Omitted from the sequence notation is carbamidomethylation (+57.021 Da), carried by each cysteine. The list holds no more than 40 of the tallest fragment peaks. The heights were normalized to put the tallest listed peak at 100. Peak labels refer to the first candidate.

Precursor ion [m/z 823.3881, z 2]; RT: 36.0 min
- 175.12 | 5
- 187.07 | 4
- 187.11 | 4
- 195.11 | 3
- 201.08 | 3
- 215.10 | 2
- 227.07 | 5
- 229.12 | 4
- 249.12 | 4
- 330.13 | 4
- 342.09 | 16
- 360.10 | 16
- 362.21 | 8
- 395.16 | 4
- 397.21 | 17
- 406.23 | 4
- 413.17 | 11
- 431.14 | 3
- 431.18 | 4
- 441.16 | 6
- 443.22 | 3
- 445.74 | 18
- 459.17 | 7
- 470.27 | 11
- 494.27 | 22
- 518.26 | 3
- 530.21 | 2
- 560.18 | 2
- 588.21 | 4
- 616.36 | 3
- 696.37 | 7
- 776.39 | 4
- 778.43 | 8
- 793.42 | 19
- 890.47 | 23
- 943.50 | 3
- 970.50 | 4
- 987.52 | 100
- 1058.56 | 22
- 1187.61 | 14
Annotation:
y(9)	987.52
y(8)	890.47
y(10)	1058.56
y(9)++	494.27
y(7)	793.42
y(8)++	445.74
y(7)++	397.21
b(3)	360.10
b(3)-H2O	342.09
y(11)	1187.61
y(4)	470.27
y(6)	696.37
b(4)	459.17
b(4)-H2O	441.16
y(1)	175.12
b(2)-H2O	227.07
y(9)-NH3	970.50
a(4)	431.18
b(5)	588.21
DDV internal	330.13
y(7)-NH3	776.39
DV-CO internal	187.11
VE internal	229.12
PP internal	195.11
EA internal	201.08
PPPPE internal	518.26
DV internal	215.10
Match: EDDVEAPPPPEPTPR (0.99)
PTMs: none | Formula: C71H108N18O27 | Precursor error: -0.9 ppm | Cleavages seen: 9 of 14 | Residues whose order the peaks leave open: E1-D3, P10-E11, P12-P14

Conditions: Taxonomy: Homo sapiens. Sample conditions: clinical group: histologically normal; time: adult; material: ovary; extract: basic reversed-phase peptide fractionation; method: basic reversed-phase fractionation, LTQ Orbitrap Elite; fraction: 09. The protein sample was treated with trypsin for digestion. Fragmentation method: HCD.